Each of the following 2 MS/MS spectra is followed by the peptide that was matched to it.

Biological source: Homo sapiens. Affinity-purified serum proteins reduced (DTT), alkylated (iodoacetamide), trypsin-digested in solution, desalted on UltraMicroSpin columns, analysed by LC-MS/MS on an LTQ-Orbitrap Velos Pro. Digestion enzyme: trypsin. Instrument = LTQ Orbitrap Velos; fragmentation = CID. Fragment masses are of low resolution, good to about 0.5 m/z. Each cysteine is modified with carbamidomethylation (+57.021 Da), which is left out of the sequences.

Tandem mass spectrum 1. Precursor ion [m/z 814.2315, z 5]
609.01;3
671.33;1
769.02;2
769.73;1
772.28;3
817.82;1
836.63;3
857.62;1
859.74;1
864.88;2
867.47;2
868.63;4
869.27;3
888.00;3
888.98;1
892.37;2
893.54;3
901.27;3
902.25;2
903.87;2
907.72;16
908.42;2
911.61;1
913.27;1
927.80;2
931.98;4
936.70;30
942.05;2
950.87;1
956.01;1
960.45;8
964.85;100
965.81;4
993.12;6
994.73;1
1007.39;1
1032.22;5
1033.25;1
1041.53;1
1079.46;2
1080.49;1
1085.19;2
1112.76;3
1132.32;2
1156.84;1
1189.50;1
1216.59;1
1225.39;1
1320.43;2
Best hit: VLLDGVQNPRAEDLVGKSLYVSATVILHSGSDMVQAER
Confidence: probable, 90%
Chemical formula: C176H292N50O58S; Protein: Complement C3 (C3, P01024)
Assigned peaks:
609.01;3 "y11(2+)"
671.33;1 "?"
769.02;2 "?"
769.73;1 "?"
772.28;3 "?"
817.82;1 "?"
836.63;3 "?"
857.62;1 "?"
859.74;1 "?"
864.88;2 "?"
867.47;2 "?"
868.63;4 "?"
869.27;3 "?"
888.00;3 "?"
888.98;1 "?"
892.37;2 "?"
893.54;3 "?"
901.27;3 "?"
902.25;2 "?"
903.87;2 "?"
907.72;16 "b26-H2O(3+)"
908.42;2 "?"
911.61;1 "?"
913.27;1 "?"
927.80;2 "?"
931.98;4 "?"
936.70;30 "b9"
942.05;2 "?"
950.87;1 "?"
956.01;1 "?"
960.45;8 "?"
964.85;100 "?"
965.81;4 "?"
993.12;6 "?"
994.73;1 "?"
1007.39;1 "?"
1032.22;5 "y19(2+)"
1033.25;1 "?"
1041.53;1 "?"
1079.46;2 "?"
1080.49;1 "?"
1085.19;2 "?"
1112.76;3 "?"
1132.32;2 "?"
1156.84;1 "?"
1189.50;1 "?"
1216.59;1 "?"
1225.39;1 "?"
1320.43;2 "?"

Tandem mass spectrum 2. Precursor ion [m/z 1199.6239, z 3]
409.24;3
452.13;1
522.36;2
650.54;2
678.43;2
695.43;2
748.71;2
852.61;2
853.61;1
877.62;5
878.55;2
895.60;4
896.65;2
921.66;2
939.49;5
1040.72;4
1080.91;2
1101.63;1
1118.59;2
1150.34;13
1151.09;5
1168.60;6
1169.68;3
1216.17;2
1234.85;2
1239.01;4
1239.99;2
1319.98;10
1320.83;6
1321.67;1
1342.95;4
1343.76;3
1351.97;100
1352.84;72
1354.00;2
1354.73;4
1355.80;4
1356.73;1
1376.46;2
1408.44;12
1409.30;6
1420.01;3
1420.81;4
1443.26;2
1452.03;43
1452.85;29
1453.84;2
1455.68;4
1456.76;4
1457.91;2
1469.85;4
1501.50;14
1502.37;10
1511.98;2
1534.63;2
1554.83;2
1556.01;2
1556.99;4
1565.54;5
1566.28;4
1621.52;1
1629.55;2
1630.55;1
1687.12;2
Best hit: LLLQQVSLPELPGEYSM[+15.9949]KVTGEGCVYLQTSLK
Confidence: probable, 90%
Chemical formula: C160H262N38O51S2; Protein: Alpha-2-macroglobulin (A2M, P01023)
Assigned peaks:
409.24;3 "?"
452.13;1 "?"
522.36;2 "?"
650.54;2 "?"
678.43;2 "?"
695.43;2 "?"
748.71;2 "?"
852.61;2 "?"
853.61;1 "?"
877.62;5 "b8-H2O"
878.55;2 "b8-H2O iso1"
895.60;4 "b8"
896.65;2 "b8 iso1"
921.66;2 "?"
939.49;5 "?"
1040.72;4 "y18(2+)"
1080.91;2 "?"
1101.63;1 "?"
1118.59;2 "?"
1150.34;13 "b21(2+) or y10-H2O"
1151.09;5 "?"
1168.60;6 "y10"
1169.68;3 "y10 iso1"
1216.17;2 "?"
1234.85;2 "?"
1239.01;4 "?"
1239.99;2 "?"
1319.98;10 "?"
1320.83;6 "?"
1321.67;1 "?"
1342.95;4 "?"
1343.76;3 "?"
1351.97;100 "y24(2+)"
1352.84;72 "?"
1354.00;2 "?"
1354.73;4 "y12"
1355.80;4 "y12 iso1"
1356.73;1 "?"
1376.46;2 "?"
1408.44;12 "y25(2+)"
1409.30;6 "?"
1420.01;3 "?"
1420.81;4 "?"
1443.26;2 "?"
1452.03;43 "y26(2+)"
1452.85;29 "?"
1453.84;2 "?"
1455.68;4 "y13"
1456.76;4 "y13 iso1"
1457.91;2 "?"
1469.85;4 "?"
1501.50;14 "y27(2+)"
1502.37;10 "?"
1511.98;2 "?"
1534.63;2 "?"
1554.83;2 "?"
1556.01;2 "?"
1556.99;4 "?"
1565.54;5 "y28(2+)"
1566.28;4 "b28-H2O(2+)"
1621.52;1 "?"
1629.55;2 "?"
1630.55;1 "?"
1687.12;2 "?"